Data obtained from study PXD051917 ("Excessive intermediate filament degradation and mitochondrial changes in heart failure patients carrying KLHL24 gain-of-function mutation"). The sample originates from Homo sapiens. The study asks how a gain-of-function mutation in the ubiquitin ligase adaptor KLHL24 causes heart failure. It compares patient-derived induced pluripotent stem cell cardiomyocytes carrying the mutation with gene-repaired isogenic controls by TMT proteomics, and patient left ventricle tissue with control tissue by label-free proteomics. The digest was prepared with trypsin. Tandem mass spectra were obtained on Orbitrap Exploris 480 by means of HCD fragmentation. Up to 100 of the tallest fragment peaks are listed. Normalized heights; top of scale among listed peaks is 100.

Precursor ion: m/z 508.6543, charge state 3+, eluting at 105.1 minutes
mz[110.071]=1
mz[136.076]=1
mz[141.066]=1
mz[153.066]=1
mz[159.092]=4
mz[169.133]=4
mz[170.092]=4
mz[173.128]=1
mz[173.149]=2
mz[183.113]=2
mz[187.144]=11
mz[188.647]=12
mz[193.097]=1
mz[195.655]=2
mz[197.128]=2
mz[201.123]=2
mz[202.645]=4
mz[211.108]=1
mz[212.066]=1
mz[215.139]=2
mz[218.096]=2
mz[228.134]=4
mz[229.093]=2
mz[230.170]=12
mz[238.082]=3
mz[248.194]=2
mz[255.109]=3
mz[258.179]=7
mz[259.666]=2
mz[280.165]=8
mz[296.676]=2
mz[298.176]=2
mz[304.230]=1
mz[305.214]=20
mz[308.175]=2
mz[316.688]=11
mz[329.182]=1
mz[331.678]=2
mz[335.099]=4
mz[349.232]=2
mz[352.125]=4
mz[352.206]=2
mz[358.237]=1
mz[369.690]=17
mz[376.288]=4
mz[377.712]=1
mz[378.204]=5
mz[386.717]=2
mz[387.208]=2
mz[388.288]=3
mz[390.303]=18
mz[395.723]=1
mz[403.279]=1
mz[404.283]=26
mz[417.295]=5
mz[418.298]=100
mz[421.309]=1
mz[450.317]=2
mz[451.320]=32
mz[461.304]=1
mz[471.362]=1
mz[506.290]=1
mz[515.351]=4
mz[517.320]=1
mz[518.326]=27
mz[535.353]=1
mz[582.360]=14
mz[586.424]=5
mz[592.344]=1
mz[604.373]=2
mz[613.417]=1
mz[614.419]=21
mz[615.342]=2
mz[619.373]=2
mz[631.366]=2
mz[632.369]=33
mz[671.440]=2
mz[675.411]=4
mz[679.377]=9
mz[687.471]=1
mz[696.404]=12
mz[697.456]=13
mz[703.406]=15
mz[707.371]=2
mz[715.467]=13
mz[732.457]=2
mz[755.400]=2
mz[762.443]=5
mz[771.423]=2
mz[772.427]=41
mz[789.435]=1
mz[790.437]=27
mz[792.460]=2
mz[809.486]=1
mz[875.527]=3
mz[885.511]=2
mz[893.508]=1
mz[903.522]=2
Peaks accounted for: 280.165 PVT-H2O internal, 298.176 PVT internal, 305.214 intact tag, 329.182 TLN internal, 390.303 a1, 418.298 b1, 451.320 y1, 515.351 b2, 582.360 y2, 586.424 a3, 614.419 b3, 679.377 y3-NH3, 687.471 a4, 696.404 y3, 697.456 b4-H2O, 715.467 b4, 792.460 y4-NH3, 809.486 y4, 893.508 y5-NH3
Top hit: (+304.21)-IPVTLNMK(+304.21) (99%)
Molecular formula: C57[13C]14H124N12[15N]4O17S; Theoretical neutral mass: 1522.9402 Da; Error: +0.6 ppm; Intensity explained: 42%; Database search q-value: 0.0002; From protein: Acyl-protein thioesterase 2 (LYPLA2, O95372); Precursor neutral mass: 1522.941 Da; Order taken from the database: none